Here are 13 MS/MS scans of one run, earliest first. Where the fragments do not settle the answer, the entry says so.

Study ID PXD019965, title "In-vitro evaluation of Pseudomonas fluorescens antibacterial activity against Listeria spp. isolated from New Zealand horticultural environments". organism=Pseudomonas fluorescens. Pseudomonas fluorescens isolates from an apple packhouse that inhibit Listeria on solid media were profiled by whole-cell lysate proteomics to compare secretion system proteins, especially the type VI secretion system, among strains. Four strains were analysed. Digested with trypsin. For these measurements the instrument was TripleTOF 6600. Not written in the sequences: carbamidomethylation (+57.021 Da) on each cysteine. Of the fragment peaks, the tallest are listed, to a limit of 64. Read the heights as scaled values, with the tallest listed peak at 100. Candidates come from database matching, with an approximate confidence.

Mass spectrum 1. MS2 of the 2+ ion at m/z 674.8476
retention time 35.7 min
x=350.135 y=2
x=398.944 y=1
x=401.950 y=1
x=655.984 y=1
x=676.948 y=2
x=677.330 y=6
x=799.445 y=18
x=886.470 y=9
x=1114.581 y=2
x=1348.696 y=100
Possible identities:
1) YADLSPAQKAER (0.90)
PTMs: none
Intensity explained: 21%
Protein's organism: Pseudomonas fluorescens
Observed mass: 1347.681 Da
Marked peaks: b(3) = 350.135, y(7) = 799.445, y(8) = 886.470, y(10) = 1114.581

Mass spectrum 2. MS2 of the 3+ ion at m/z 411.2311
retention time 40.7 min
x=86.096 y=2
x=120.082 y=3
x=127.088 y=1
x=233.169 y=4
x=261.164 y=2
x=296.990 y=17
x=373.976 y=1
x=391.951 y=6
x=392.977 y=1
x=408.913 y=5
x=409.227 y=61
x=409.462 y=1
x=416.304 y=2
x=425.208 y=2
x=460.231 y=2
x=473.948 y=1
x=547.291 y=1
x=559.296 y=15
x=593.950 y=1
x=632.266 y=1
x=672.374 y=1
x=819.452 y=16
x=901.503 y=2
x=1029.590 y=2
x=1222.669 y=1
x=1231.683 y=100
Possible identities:
1) AMKDADALIKR (0.90)
PTMs: none
Intensity explained: 43%
Observed mass: 1230.671 Da
Marked peaks: immonium L/I = 86.096, y(3) = 416.304, b(6) = 632.266, y(8) = 901.503, y(9) = 1029.590, prec = 1231.683

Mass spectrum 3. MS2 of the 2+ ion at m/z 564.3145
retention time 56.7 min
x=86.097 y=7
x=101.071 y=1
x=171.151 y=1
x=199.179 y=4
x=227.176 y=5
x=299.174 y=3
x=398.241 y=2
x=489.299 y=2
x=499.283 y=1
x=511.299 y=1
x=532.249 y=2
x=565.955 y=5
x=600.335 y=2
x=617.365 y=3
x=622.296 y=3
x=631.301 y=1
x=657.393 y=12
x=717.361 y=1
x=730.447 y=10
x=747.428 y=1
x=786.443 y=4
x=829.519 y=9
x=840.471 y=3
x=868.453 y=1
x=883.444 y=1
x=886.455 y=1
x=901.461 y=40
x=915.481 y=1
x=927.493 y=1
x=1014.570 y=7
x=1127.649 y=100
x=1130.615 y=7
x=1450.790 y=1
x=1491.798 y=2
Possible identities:
1) LLDEPNSVIK (0.90)
PTMs: none
Intensity explained: 30%
Observed mass: 1126.614 Da
Marked peaks: immonium L/I = 86.097, a(2) = 199.179, b(2) = 227.176, y(6) = 657.393, y(7) = 786.443, b(8) = 868.453, y(8)-H2O = 883.444, y(8) = 901.461

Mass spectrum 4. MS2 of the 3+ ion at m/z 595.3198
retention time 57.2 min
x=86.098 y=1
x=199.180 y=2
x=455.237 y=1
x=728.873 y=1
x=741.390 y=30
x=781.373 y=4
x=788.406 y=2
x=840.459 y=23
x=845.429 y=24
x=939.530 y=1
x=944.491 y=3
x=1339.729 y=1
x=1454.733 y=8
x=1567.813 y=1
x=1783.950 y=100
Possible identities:
1) LARVEGDVVGGYLHGNK (0.90)
PTMs: none
Intensity explained: 92%
Observed mass: 1782.938 Da
Marked peaks: immonium L/I = 86.098, y(4) = 455.237, b(7) = 741.390, y(7) = 788.406, b(8) = 840.459, y(8) = 845.429, b(9) = 939.530, y(9) = 944.491, prec = 1783.950

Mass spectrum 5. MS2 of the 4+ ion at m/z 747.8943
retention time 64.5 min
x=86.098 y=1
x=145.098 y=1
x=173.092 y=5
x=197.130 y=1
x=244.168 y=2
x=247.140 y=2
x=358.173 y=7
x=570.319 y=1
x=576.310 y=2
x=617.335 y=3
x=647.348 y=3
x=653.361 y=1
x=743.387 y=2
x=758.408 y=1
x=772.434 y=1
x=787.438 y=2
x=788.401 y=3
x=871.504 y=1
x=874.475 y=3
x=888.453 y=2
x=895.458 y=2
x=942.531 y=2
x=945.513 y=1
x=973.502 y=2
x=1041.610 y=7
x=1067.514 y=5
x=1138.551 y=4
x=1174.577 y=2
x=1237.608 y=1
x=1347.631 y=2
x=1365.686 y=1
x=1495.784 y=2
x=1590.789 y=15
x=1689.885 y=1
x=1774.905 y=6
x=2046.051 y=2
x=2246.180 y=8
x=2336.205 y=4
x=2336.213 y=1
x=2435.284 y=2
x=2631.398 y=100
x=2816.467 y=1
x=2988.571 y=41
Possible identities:
1) ATGQPVVPIHEVAVPQGAVAGDHTSPTQPK (0.90)
PTMs: none
Intensity explained: 79%
Observed mass: 2987.548 Da
Marked peaks: immonium L/I = 86.098, a(2) = 145.098, b(2) = 173.092, int. PV = 197.130, y(2) = 244.168, b(4) = 358.173, y(5) = 570.319, int. PIHEVA = 647.348, b(7) = 653.361, prec-H2O++++ = 743.387, y(7) = 758.408, y(8) = 895.458, y(10) = 1067.514, y(11) = 1138.551, y(12) = 1237.608, y(14) = 1365.686, y(16) = 1590.789, y(17) = 1689.885, y(23) = 2336.205, y(24) = 2435.284, y(26) = 2631.398, y(28) = 2816.467, prec = 2988.571

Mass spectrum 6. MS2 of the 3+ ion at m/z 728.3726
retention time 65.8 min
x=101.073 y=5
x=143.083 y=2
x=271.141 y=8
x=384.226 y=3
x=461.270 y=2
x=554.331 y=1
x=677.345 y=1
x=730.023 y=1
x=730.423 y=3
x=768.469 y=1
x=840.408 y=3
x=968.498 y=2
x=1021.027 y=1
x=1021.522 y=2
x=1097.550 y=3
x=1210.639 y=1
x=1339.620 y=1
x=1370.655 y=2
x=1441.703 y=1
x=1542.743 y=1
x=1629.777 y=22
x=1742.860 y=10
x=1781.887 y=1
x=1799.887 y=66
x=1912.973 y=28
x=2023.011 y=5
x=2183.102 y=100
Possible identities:
1) AAQLGLSTACIEKYTDKEGK (0.99)
PTMs: only the fixed ones
Intensity explained: 96%
Observed mass: 2182.096 Da
Marked peaks: b(2) = 143.083, b(3) = 271.141, b(4) = 384.226, y(4) = 461.270, b(6) = 554.331, y(6) = 677.345, y(7) = 840.408, y(8) = 968.498, y(18)++ = 1021.027, y(18)++ iso1 = 1021.522, y(9) = 1097.550, y(10) = 1210.639, y(11) = 1370.655, y(12) = 1441.703, y(13) = 1542.743, y(14) = 1629.777, y(15) = 1742.860, y(16)-H2O = 1781.887, y(16) = 1799.887, y(17) = 1912.973, y(18)-H2O = 2023.011, prec = 2183.102

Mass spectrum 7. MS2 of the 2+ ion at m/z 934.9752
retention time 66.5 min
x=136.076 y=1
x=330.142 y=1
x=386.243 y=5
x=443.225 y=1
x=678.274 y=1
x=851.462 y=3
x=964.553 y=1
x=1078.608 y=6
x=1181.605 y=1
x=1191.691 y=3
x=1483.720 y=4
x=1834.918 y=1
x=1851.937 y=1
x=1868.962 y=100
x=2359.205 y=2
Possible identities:
1) AEYENAINLSQHLPAAK (0.90)
PTMs: none
Intensity explained: 94%
Observed mass: 1867.936 Da
Marked peaks: immonium Y = 136.076, y(4) = 386.243, b(6) = 678.274, y(8) = 851.462, y(9) = 964.553, y(10) = 1078.608, y(11) = 1191.691, b(13) = 1483.720, prec = 1868.962

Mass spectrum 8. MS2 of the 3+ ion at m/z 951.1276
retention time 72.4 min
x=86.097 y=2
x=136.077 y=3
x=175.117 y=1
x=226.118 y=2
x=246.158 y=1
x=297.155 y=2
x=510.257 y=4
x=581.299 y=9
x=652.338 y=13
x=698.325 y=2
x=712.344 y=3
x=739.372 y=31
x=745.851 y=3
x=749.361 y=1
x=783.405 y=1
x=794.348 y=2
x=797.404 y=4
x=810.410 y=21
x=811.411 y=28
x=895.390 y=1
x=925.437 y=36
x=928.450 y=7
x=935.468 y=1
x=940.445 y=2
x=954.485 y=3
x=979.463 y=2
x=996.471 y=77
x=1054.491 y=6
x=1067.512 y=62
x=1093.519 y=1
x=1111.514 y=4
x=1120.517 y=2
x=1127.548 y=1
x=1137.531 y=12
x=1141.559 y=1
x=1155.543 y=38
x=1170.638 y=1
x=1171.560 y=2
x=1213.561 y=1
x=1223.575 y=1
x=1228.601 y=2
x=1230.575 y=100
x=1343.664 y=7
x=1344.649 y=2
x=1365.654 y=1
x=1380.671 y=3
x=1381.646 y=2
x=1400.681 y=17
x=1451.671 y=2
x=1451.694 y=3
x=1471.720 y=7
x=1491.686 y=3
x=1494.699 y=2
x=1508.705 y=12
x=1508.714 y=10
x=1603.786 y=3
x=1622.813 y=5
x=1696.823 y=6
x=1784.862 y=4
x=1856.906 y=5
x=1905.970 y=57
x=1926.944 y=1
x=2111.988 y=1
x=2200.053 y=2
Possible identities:
1) LFGEQHVENTPQAGIYAADASAATYAR (0.99)
PTMs: none
Intensity explained: 82%
Protein's organism: Pseudomonas fluorescens
Observed mass: 2850.361 Da
Marked peaks: immonium L/I = 86.097, immonium Y = 136.077, y(1) = 175.117, int. PQ = 226.118, y(2) = 246.158, int. PQA = 297.155, y(4) = 510.257, y(5) = 581.299, y(6) = 652.338, b(6) = 712.344, y(7) = 739.372, b(14)-H2O++ = 745.851, y(8) = 810.410, b(7) = 811.411, y(9) = 925.437, b(17)++ = 928.450, b(8) = 940.445, y(10)-NH3 = 979.463, y(10) = 996.471, b(9) = 1054.491, y(11) = 1067.512, a(10) = 1127.548, b(10)-H2O = 1137.531, b(10) = 1155.543, b(23)++ = 1171.560, y(12)-NH3 = 1213.561, y(12) = 1230.575, y(13) = 1343.664, b(12) = 1380.671, y(14) = 1400.681, b(13) = 1451.694, y(15) = 1471.720, b(14)-NH3 = 1491.686, b(14) = 1508.714, b(15)-H2O = 1603.786, y(17) = 1696.823, b(16) = 1784.862, b(18) = 1926.944, b(21) = 2200.053

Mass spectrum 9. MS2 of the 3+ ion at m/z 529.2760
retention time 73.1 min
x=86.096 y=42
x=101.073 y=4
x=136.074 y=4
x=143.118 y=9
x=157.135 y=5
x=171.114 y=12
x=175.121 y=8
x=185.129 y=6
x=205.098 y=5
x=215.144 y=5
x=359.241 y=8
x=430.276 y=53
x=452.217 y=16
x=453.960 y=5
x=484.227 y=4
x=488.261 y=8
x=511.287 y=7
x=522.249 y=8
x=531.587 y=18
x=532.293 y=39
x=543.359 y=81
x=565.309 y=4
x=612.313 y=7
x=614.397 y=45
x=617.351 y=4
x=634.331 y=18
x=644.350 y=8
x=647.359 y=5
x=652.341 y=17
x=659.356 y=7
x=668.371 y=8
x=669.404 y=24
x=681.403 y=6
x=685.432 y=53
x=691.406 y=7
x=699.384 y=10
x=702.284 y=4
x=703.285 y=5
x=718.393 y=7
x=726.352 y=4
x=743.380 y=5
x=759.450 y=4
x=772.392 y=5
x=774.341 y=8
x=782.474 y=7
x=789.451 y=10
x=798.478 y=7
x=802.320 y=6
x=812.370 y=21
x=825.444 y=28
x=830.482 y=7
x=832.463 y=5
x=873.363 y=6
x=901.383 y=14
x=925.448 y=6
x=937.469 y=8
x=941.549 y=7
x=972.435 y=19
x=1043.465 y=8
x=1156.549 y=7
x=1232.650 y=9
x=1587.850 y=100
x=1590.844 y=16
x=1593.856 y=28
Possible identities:
1) GITDEEGAQAAIAAIR (0.99)
PTMs: none
Intensity explained: 40%
Protein's organism: Pseudomonas fluorescens
Observed mass: 1584.806 Da
Marked peaks: immonium L/I = 86.096, a(2) = 143.118, b(2) = 171.114, y(1) = 175.121, y(3) = 359.241, y(4) = 430.276, y(5) = 543.359, y(6) = 614.397, y(7) = 685.432, b(7) = 702.284, b(9) = 901.383, y(10) = 941.549, b(10) = 972.435, b(11) = 1043.465, b(12) = 1156.549

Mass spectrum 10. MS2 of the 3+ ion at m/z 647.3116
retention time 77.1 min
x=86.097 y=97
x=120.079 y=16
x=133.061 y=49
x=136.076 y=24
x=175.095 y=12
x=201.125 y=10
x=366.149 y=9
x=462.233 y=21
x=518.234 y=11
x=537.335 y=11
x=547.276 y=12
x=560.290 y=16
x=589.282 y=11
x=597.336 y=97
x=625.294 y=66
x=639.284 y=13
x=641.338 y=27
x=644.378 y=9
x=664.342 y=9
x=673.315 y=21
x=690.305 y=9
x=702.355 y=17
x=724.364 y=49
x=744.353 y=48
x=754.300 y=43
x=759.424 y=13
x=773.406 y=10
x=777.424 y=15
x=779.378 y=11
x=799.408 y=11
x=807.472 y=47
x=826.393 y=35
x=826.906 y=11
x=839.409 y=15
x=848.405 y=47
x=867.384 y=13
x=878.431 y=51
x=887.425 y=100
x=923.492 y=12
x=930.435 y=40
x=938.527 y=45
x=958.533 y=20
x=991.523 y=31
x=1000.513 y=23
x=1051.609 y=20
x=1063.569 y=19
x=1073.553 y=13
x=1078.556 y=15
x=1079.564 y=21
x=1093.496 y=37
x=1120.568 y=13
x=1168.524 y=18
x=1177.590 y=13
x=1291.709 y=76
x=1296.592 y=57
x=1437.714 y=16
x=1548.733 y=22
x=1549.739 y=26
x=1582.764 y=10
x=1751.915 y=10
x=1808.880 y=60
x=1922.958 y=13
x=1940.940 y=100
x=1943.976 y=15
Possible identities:
1) SITVNSVAPGFIDTDM[Oxidation]TR (0.90)
PTMs: oxidation on M16
Intensity explained: 13%
Observed mass: 1938.913 Da
Marked peaks: immonium L/I = 86.097, immonium F = 120.079, b(2) = 201.125, y(5) = 639.284, y(6)-CH4SO = 690.305, y(6) = 754.300, y(7) = 867.384, b(11) = 1073.553, y(10) = 1168.524

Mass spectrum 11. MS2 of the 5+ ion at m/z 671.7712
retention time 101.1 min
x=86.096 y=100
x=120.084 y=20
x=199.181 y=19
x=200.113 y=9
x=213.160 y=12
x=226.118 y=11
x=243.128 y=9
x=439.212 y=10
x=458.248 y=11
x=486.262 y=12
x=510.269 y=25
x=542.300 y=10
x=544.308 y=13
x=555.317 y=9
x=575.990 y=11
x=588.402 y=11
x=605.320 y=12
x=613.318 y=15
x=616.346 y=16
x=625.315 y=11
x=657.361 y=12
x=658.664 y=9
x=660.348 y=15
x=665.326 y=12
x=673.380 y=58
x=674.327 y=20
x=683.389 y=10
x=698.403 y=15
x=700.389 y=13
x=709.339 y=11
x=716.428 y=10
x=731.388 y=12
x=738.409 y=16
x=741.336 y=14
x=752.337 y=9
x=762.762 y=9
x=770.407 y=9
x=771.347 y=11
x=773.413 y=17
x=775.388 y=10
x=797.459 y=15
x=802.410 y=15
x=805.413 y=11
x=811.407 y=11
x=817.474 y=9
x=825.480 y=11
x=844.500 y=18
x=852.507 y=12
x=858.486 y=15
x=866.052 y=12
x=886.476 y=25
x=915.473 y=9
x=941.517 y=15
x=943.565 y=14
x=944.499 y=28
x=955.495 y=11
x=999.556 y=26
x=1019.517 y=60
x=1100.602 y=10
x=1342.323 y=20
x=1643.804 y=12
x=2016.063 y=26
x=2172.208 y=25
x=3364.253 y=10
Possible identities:
1) LLPQTFQGGQITTNDLNKDLTLVAGQIEKAK (0.60)
Observed mass: 3353.820 Da
Marked peaks: immonium L/I = 86.096, immonium F = 120.084, a(2) = 199.181, y(18)+++ = 657.361, b(6)-NH3 = 683.389, b(6) = 700.389, y(6) = 716.428, y(8) = 844.500, y(9) = 943.565, y(20) = 2172.208

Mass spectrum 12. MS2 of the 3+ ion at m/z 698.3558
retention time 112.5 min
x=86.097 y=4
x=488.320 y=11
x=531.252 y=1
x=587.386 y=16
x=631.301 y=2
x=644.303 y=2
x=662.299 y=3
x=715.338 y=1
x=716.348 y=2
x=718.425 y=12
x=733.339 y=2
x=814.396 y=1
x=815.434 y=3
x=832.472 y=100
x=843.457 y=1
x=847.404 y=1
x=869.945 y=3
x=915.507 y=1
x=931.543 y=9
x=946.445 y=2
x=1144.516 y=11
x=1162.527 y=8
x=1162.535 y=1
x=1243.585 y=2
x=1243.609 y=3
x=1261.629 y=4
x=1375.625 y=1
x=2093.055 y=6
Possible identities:
1) MGTGLAMAVDNTVNMVSLLR (0.90)
PTMs: none
Intensity explained: 90%
Observed mass: 2092.046 Da
Marked peaks: immonium L/I = 86.097, y(4) = 488.320, b(6) = 531.252, y(5) = 587.386, b(7) = 662.299, b(8)-H2O = 715.338, y(6) = 718.425, b(8) = 733.339, b(9)-H2O = 814.396, y(7)-NH3 = 815.434, y(7) = 832.472, y(8) = 931.543, b(12)-H2O = 1144.516, b(12) = 1162.527, b(13)-H2O = 1243.585, b(14) = 1375.625, prec = 2093.055

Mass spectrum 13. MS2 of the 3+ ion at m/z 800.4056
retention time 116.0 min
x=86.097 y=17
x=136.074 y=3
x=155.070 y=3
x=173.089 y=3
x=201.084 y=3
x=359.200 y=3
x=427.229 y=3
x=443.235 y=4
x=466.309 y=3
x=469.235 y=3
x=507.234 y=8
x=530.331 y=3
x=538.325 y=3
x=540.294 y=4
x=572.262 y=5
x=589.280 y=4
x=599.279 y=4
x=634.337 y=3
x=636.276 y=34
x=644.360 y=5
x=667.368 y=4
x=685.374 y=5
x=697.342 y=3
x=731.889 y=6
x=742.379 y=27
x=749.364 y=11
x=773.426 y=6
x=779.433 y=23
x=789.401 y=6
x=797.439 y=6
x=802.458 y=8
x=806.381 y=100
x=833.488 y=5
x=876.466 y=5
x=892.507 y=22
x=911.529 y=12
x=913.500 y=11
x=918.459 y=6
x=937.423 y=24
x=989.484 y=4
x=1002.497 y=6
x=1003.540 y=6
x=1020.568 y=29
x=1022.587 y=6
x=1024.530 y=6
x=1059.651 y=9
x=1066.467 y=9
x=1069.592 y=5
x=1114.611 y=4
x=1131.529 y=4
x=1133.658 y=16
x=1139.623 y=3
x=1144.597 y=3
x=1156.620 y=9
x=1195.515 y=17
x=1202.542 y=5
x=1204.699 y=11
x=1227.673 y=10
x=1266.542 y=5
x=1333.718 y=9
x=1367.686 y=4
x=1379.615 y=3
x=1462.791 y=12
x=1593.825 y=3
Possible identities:
1) [Gln->pyro-Glu]-QKPITDLLQLAEEMGIENM[Oxidation]AR (0.99)
PTMs: cyclisation to pyroglutamate on the N-terminus and oxidation on M19
Intensity explained: 67%
Protein's organism: Pseudomonas fluorescens
Observed mass: 2398.195 Da
Marked peaks: immonium L/I = 86.097, y(4)-CH4SO = 443.235, y(4) = 507.234, y(5) = 636.276, b(12)++ = 667.368, b(13)++ = 731.889, y(7)-CH4SO = 742.379, y(6) = 749.364, b(7) = 779.433, y(7) = 806.381, b(8) = 892.507, y(8) = 937.423, b(9)-NH3 = 1003.540, b(9) = 1020.568, y(9) = 1066.467, b(10) = 1133.658, y(20)++ = 1144.597, y(10) = 1195.515, y(11)-CH4SO = 1202.542, b(11) = 1204.699, y(11) = 1266.542, b(12) = 1333.718, y(12) = 1379.615, b(13) = 1462.791, b(14) = 1593.825